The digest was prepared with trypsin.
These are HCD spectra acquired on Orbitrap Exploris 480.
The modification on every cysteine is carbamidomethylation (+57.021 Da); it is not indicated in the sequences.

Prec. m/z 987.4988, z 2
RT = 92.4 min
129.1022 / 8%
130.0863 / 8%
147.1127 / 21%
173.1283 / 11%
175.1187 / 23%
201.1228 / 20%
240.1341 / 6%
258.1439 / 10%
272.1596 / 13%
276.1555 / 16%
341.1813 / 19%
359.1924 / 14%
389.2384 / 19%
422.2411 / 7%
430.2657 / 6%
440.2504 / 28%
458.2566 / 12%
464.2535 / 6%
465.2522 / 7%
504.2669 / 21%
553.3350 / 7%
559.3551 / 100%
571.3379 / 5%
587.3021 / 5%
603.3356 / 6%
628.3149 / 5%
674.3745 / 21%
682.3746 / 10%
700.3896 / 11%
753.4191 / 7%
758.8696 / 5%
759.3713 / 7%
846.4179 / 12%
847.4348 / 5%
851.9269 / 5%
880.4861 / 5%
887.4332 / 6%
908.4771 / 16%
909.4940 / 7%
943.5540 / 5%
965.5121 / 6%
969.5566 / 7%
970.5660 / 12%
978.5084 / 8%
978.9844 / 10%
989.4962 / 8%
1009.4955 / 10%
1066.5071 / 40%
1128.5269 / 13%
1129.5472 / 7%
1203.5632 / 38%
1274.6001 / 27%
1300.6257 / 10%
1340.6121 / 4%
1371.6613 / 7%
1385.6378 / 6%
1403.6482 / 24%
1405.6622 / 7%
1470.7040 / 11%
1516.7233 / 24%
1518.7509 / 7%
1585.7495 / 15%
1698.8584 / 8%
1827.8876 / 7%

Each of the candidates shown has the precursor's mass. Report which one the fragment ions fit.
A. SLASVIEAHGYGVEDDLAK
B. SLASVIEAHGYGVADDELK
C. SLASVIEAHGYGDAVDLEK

Final answer: C, SLASVIEAHGYGDAVDLEK.

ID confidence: almost certain
Identified fragments: 129.1022: y1-H2O; 130.0863: y1-NH3; 147.1127: y1; 173.1283: a2; 201.1228: b2; 258.1439: y2-H2O; 272.1596: b3; 276.1555: y2; 341.1813: b4-H2O; 359.1924: b4; 389.2384: y3; 430.2657: a5; 440.2504: b5-H2O; 458.2566: b5; 504.2669: y4; 553.3350: b6-H2O; 571.3379: b6; 603.3356: y5; 674.3745: y6; 682.3746: b7-H2O; 700.3896: b7; 753.4191: b8-H2O; 758.8696: y14^2; 759.3713: y14^2 M+1; 846.4179: y8; 851.9269: y16^2; 880.4861: a9; 887.4332: y17^2; 908.4771: b9; 965.5121: b10; 978.5084: p-H2O^2; 978.9844: p-NH3^2; 1009.4955: y9; 1066.5071: y10; 1203.5632: y11; 1274.6001: y12; 1300.6257: b13; 1371.6613: b14; 1385.6378: y13-H2O; 1403.6482: y13; 1470.7040: b15; 1516.7233: y14; 1585.7495: b16; 1698.8584: b17; 1827.8876: b18